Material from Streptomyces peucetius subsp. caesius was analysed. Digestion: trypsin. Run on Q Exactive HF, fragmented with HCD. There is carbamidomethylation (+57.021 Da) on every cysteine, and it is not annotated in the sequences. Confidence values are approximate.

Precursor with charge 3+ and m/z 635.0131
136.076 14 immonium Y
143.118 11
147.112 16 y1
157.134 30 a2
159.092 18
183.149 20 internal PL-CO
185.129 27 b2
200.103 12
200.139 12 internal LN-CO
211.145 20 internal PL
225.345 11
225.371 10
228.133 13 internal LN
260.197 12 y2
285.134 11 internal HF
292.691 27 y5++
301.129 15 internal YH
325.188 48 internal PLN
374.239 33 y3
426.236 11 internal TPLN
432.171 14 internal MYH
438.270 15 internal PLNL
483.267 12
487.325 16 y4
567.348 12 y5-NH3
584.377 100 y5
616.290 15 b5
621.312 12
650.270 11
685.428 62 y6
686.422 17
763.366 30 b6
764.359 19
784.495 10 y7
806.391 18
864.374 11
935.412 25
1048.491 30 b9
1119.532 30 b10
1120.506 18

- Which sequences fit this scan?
  IAMYHFLGDAVTPLNLK
Certainty: almost certain